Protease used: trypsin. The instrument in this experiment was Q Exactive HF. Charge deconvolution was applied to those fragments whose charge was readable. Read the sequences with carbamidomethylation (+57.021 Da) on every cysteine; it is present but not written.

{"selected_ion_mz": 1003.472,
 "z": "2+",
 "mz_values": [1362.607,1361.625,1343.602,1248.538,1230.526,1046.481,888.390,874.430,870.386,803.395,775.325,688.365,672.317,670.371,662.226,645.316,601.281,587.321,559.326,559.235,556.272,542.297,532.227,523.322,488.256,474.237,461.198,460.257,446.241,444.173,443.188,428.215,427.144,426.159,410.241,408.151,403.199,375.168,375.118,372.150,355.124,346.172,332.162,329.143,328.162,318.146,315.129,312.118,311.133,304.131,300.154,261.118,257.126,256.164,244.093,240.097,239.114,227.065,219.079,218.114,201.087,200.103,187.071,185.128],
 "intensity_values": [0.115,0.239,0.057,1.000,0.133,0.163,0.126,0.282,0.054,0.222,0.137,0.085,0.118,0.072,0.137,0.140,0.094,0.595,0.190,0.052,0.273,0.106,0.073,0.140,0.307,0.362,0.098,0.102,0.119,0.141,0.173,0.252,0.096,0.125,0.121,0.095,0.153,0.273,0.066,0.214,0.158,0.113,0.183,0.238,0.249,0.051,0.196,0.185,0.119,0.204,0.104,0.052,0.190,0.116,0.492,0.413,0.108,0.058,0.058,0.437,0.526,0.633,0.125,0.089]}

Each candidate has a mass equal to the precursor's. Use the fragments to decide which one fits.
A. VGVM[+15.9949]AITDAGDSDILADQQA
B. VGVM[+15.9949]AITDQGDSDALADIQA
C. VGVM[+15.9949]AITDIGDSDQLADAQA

A, VGVM[+15.9949]AITDAGDSDILADQQA. b and y ions matched in the spectrum: 14 for A, 7 for B and 7 for C.

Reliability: 0.99
Fragment annotation:
y2	218.11
y3	346.17
y4	461.20
y6	645.32
b3	256.16
b4	403.20
b5	474.24
b6	587.32
b7	688.37
b8	803.40
b9	874.43
b11	1046.48
b13	1248.54
b14	1361.63
y2-H2O	200.10
y2-NH3	201.09
y3-H2O	328.16
y3-NH3	329.14
y4-H2O	443.19
y4-NH3	444.17
b5-CH4SO	410.24
b6-CH4SO	523.32
b13-H2O	1230.53
b14-H2O	1343.60
a5	446.24
a6	559.33
internal AI	185.13
internal DA	187.07
internal M[+15.9949]A	219.08
internal DQ	244.09
internal QQ	257.13
internal LAD	300.15
internal GVM[+15.9949]	304.13
internal ADQ	315.13
internal VM[+15.9949]A	318.15
internal M[+15.9949]AI	332.16
internal DQQ	372.15
internal GVM[+15.9949]A	375.17
internal LADQ	428.22